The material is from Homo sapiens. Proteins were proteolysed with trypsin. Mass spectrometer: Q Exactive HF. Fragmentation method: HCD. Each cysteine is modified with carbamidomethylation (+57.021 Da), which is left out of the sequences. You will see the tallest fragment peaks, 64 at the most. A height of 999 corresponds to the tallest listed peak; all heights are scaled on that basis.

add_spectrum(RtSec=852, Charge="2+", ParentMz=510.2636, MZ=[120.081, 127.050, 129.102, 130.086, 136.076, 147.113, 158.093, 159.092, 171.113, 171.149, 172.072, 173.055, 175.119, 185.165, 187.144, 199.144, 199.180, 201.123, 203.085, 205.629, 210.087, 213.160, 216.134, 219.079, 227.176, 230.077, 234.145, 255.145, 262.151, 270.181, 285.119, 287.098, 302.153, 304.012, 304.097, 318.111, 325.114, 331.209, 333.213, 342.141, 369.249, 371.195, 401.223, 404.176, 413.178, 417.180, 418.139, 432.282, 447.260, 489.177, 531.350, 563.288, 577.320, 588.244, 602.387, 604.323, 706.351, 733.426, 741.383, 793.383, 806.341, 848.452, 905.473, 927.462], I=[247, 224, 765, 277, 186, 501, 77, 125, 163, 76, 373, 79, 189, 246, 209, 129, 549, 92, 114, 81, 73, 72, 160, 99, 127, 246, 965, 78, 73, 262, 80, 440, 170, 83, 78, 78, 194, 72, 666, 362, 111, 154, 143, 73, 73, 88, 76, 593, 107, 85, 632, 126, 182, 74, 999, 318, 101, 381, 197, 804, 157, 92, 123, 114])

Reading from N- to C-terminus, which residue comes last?
K, lysine.

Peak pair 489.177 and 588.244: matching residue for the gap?
The gap comes to 99.067. The residue that fits is valine (V), residue mass 99.068.

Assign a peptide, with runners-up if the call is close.
GGGDMAVVVSK
Conf.: confident, 99%

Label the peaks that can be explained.
602.387 y6, 234.145 y2, 129.102 y1-H2O, 333.213 y3, 531.350 y5, 432.282 y4, 147.113 y1, 287.098 b4, 733.426 y7, 172.072 b3, 130.086 y1-NH3, 270.181 AVV internal, 230.077 GGD internal, 302.153 MAV internal, 171.113 AV internal, 216.134 y2-H2O, 401.223 MAVV internal, 199.144 VV internal, 905.473 y9, 203.085 MA internal, 369.249 AVVV internal, 848.452 y8, 417.180 DMAV internal, 489.177 b6, 173.055 GD internal, 304.097 GDM internal, 318.111 DMA internal, 418.139 b5, 171.149 VV-CO internal, 588.244 b7

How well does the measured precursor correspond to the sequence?
Using the theoretical m/z of 510.2631, one obtains an error of +0.9 ppm.

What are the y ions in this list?
y1, y2, y3, y4, y5, y6, y7, y8 and y9.

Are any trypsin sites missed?
No site was missed.

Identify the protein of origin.
Tudor and KH domain-containing protein (TDRKH, Q9Y2W6), residues 257 to 267.